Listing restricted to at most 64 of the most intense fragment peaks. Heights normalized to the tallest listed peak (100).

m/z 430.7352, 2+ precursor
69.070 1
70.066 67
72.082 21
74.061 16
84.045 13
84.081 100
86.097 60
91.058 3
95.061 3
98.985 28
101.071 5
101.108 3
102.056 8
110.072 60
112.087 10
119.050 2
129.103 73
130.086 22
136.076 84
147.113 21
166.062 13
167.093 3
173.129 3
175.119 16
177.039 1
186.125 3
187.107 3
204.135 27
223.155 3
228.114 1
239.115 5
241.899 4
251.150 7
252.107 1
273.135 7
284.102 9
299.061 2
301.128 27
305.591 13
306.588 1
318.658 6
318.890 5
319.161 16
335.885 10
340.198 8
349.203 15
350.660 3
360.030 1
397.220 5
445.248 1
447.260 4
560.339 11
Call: YHLKDGK
Certainty: secure
Modifications: none
Calculated monoisotopic mass: 859.4552 Da
Bonds covered: 6 of 6
Neutral mass: 859.456 Da
Fragment assignments:
ion	m/z
y1	147.113
y2	204.135
y3	319.161
y4	447.260
y5	560.339
y6^2	349.203
b2	301.128
y1-H2O	129.103
y1-NH3	130.086
y2-H2O	186.125
y2-NH3	187.107
y6-H2O^2	340.198
a2	273.135
int HL-CO	223.155
int HL	251.150
imm(K-NH3)	84.081
imm(L/I)	86.097
imm(K)	101.108
imm(H)	110.072
imm(Y)	136.076

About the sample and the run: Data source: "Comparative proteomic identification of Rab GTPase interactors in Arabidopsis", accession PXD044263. The analysed material came from Arabidopsis thaliana. Conditions of this sample: strain: Col-0; material: roots; treatment: naphthyl acetic acid; dose: 5 µM; time: 3 days after treatment (17 days growth); medium: 0.3x Murashige and Skoog, 1% sucrose, liquid; extract: anti-GFP co-immunoprecipitation of crosslinked microsomes. Peptides were produced with trypsin as the protease. These spectra were measured on Q Exactive.